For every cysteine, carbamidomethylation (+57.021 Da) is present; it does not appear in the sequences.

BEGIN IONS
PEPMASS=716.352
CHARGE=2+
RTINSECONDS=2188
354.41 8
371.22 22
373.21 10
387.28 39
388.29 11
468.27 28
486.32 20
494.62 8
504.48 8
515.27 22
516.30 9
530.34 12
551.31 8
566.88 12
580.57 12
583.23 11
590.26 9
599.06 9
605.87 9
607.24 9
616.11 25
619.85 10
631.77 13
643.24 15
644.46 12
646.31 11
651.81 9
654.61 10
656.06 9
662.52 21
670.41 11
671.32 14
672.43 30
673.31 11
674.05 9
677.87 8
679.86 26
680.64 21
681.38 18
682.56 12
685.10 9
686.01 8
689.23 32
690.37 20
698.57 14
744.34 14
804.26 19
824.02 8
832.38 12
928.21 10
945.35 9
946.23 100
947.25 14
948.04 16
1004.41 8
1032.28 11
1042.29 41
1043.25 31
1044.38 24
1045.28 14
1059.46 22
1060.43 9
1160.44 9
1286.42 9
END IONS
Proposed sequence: SLATLN[Deamidated]STQQPDR
Conf.: possible
Also possible: SLATLNSTQ[Deamidated]QPDR (unlikely); SLATLNSTQQ[Deamidated]PDR (unlikely)
Same sequence; the site is what is uncertain.
Ions assigned (first sequence): 373.21 [b4], 387.28 [y3], 388.29 [y3 13C], 468.27 [b5-H2O], 486.32 [b5], 515.27 [y4], 516.30 [y4 13C], 530.34 [y9++], 583.23 [b6-H2O], 643.24 [y5], 671.32 [b7-NH3], 744.34 [y6], 946.23 [y8], 947.25 [y8 13C], 1059.46 [y9], 1060.43 [y9 13C], 1160.44 [y10]

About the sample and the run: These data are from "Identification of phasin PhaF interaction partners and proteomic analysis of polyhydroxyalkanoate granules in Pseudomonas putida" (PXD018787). Organism(s): Pseudomonas putida KT2440. Recorded for this sample: strain: KT2440; material: PHA granules; medium: M63 nitrogen-limited minimal medium with 15 mM sodium octanoate; time: 24 hours; extract: glycerol gradient granule isolation. Proteins were proteolysed with trypsin. Acquired on LTQ Orbitrap Velos with CID. Fragment m/z values are accurate only to about 0.5.